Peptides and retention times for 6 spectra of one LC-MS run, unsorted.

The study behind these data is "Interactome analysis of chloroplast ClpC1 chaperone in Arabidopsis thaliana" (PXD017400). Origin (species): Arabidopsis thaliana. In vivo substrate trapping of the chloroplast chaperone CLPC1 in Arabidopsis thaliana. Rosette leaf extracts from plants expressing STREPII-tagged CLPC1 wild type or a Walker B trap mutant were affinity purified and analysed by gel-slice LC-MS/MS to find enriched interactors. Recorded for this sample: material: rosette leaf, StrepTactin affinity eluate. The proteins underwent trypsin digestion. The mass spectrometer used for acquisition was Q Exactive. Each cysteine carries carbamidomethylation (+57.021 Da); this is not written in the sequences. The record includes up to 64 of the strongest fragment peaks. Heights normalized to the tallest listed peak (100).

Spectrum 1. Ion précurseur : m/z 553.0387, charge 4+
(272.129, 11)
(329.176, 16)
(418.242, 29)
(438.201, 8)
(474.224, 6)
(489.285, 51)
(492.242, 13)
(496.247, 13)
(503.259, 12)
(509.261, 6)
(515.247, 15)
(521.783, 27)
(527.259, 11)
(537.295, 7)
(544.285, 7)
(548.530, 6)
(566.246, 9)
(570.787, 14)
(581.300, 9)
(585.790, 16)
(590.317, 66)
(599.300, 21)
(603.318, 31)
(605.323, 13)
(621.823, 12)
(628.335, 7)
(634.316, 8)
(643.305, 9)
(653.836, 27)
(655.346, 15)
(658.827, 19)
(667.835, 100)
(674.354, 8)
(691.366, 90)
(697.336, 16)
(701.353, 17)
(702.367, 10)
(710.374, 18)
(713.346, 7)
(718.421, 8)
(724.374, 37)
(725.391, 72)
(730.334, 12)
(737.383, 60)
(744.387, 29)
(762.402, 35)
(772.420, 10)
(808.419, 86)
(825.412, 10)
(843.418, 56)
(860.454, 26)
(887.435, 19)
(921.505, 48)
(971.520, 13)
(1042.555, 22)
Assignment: KEAADQSLKAYEIATTAAEAK
Assignment confidence: 99%
Assignments: 515.247 (b5), 521.783 (b10^2), 548.530 (p-H2O^4), 590.317 (y6), 603.318 (b11^2), 643.305 (b6), 658.827 (b12-H2O^2), 667.835 (b12^2), 691.366 (y7), 724.374 (b13^2), 730.334 (b7), 744.387 (y8-H2O), 762.402 (y8), 825.412 (b8-H2O), 843.418 (b8), 971.520 (b9), 1042.555 (b10)
tR = 28.2 min

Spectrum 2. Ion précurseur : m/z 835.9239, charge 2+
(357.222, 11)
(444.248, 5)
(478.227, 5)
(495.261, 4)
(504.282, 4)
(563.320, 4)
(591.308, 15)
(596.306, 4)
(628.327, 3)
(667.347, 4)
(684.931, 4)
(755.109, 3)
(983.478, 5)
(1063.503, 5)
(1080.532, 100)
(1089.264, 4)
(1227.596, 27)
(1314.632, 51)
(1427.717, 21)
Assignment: DKLSFPSQTATAYNK
Assignment confidence: 99%
Assignments: 444.248 (b4), 478.227 (y4-NH3), 495.261 (y4), 563.320 (a5), 591.308 (b5), 596.306 (y5), 667.347 (y6), 983.478 (y9), 1063.503 (y10-NH3), 1080.532 (y10), 1227.596 (y11), 1314.632 (y12), 1427.717 (y13)
tR = 25.0 min

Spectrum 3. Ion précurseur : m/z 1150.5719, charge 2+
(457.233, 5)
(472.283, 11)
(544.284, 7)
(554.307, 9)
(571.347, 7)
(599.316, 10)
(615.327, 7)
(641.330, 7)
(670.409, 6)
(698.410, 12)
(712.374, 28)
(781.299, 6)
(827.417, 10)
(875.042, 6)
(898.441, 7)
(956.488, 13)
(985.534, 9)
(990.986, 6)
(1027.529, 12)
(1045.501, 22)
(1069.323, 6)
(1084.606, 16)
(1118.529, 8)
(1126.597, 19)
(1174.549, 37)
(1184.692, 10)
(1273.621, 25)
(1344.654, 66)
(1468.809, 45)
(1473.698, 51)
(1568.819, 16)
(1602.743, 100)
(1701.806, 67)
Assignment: KIDELVEEAVEFADASPQPGR
Assignment confidence: 99%
Assignments: 457.233 (int. DELV), 554.307 (y5), 641.330 (y6), 670.409 (a6), 698.410 (b6), 712.374 (y7), 898.441 (y9), 956.488 (b8), 1027.529 (b9), 1045.501 (y10), 1126.597 (b10), 1174.549 (y11), 1273.621 (y12), 1344.654 (y13), 1473.698 (y14), 1602.743 (y15), 1701.806 (y16)
tR = 42.9 min

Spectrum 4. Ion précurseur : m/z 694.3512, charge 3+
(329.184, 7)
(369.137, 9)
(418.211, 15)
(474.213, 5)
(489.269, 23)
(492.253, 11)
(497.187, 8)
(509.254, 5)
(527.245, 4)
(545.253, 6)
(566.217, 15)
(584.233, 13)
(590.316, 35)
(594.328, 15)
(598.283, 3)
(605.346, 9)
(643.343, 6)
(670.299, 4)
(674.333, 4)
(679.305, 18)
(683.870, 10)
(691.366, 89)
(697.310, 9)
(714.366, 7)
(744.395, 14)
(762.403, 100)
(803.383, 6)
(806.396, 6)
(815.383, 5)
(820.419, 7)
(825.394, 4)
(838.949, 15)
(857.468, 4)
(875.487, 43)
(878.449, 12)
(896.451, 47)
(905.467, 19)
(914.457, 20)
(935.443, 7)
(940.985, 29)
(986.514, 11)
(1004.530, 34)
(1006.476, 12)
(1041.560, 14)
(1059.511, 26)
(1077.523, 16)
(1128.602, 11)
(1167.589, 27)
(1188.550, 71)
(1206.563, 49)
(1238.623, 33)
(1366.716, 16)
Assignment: EAADQSLKAYEIATTAAEAK
Assignment confidence: 99%
Assignments: 329.184 (y3-H2O), 369.137 (b4-H2O), 489.269 (y5), 584.233 (b6-H2O), 590.316 (y6), 674.333 (y7-NH3), 683.870 (y13^2), 691.366 (y7), 697.310 (b7-H2O), 744.395 (y8-H2O), 762.403 (y8), 838.949 (y16-H2O^2), 857.468 (y9-H2O), 875.487 (y9), 896.451 (b9-H2O), 905.467 (y17^2), 914.457 (b9), 940.985 (y18^2), 986.514 (y10-H2O), 1004.530 (y10), 1059.511 (b10-H2O), 1077.523 (b10), 1167.589 (y11), 1188.550 (b11-H2O), 1206.563 (b11), 1238.623 (y12), 1366.716 (y13)
tR = 31.3 min

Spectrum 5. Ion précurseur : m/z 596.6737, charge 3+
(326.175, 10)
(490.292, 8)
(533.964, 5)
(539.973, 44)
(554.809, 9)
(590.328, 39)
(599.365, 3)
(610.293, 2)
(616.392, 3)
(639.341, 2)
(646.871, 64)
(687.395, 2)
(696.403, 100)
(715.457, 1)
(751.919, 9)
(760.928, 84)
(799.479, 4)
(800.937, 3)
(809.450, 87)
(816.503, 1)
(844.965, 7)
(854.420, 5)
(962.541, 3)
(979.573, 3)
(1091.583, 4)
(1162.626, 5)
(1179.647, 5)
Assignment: VAPEVIAEYTVTALRR
Assignment confidence: 99%
Assignments: 490.292 (y8^2), 539.973 (y14^3), 554.809 (y9^2), 590.328 (y10^2), 599.365 (y5-NH3), 616.392 (y5), 646.871 (y11^2), 687.395 (y12-H2O^2), 696.403 (y12^2), 715.457 (y6), 751.919 (y13-H2O^2), 760.928 (y13^2), 799.479 (y7-NH3), 800.937 (y14-NH3^2), 809.450 (b8), 816.503 (y7), 844.965 (y15^2), 962.541 (y8-NH3), 979.573 (y8), 1091.583 (y9-NH3), 1162.626 (y10-NH3), 1179.647 (y10)
tR = 37.8 min

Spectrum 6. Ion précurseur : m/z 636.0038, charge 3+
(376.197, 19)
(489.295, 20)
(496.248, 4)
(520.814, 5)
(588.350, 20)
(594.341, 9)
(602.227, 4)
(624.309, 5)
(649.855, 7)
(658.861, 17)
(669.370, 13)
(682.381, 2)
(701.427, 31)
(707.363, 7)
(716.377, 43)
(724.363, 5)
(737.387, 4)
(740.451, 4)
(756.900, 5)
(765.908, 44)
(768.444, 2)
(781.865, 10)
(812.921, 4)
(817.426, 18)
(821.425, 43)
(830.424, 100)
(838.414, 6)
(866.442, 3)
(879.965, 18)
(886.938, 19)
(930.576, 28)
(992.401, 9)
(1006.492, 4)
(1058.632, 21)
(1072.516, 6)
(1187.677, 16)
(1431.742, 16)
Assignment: FVEVDEEQTKLVLSNR
Assignment confidence: 99%
Assignments: 376.197 (y3), 520.814 (y9-H2O^2), 588.350 (y5), 594.341 (y10^2), 649.855 (y11-H2O^2), 658.861 (y11^2), 701.427 (y6), 707.363 (y12-H2O^2), 716.377 (y12^2), 756.900 (b13-H2O^2), 765.908 (b13^2), 821.425 (y14-H2O^2), 830.424 (y14^2), 866.442 (b15^2), 879.965 (y15^2), 930.576 (y8), 1058.632 (y9), 1187.677 (y10), 1431.742 (y12)
tR = 29.8 min